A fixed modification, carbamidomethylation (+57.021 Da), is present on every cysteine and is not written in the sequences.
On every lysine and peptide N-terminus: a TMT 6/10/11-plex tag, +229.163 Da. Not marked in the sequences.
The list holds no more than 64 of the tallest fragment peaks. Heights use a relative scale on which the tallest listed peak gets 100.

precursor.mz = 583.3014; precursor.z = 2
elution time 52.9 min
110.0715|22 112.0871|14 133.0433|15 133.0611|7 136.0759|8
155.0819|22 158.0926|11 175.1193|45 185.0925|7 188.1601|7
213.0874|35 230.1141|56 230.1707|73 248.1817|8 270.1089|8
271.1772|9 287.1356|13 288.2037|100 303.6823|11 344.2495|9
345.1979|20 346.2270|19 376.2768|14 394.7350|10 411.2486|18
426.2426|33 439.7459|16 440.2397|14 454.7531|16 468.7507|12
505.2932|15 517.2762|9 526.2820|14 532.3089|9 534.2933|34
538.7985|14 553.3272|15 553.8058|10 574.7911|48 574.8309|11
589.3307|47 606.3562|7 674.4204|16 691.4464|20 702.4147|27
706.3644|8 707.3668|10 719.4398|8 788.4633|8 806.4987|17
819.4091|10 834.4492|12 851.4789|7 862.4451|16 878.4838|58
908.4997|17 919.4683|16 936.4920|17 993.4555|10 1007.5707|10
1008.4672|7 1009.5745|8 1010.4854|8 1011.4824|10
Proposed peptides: {"RYGICGPN": "50%", "RYGLCGPN": "50%"}
Leucine and isoleucine cannot be told apart here.
Measured neutral mass: 1164.588 Da
Fragment matches, assuming the first:
110.0715|22[?] 112.0871|14[R-NH3 immonium] 133.0433|15[C(cam) immonium] 133.0611|7[y1] 136.0759|8[Y immonium]
155.0819|22[?] 158.0926|11[?] 175.1193|45[?] 185.0925|7[?] 188.1601|7[?]
213.0874|35[y2-NH3] 230.1141|56[y2] 230.1707|73[cleaved tag] 248.1817|8[?] 270.1089|8[y3-NH3]
271.1772|9[?] 287.1356|13[y3] 288.2037|100[?] 303.6823|11[?] 344.2495|9[?]
345.1979|20[?] 346.2270|19[?] 376.2768|14[?] 394.7350|10[?] 411.2486|18[?]
426.2426|33[?] 439.7459|16[?] 440.2397|14[b5^2] 454.7531|16[?] 468.7507|12[b6^2]
505.2932|15[?] 517.2762|9[b7^2] 526.2820|14[?] 532.3089|9[b2-NH3] 534.2933|34[?]
538.7985|14[?] 553.3272|15[?] 553.8058|10[?] 574.7911|48[precursor-NH3^2] 574.8309|11[?]
589.3307|47[b3-NH3] 606.3562|7[b3] 674.4204|16[?] 691.4464|20[a4] 702.4147|27[b4-NH3]
706.3644|8[?] 707.3668|10[?] 719.4398|8[b4] 788.4633|8[?] 806.4987|17[?]
819.4091|10[?] 834.4492|12[?] 851.4789|7[?] 862.4451|16[b5-NH3] 878.4838|58[?]
908.4997|17[a6] 919.4683|16[b6-NH3] 936.4920|17[b6] 993.4555|10[?] 1007.5707|10[?]
1008.4672|7[?] 1009.5745|8[?] 1010.4854|8[?] 1011.4824|10[?]

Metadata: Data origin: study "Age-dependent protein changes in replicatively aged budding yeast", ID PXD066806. The biological material was derived from Saccharomyces cerevisiae. Recorded for this sample: strain: BY4743 (diploid); material: isolated nuclei. For digestion, trypsin was used. These spectra were measured on Q Exactive.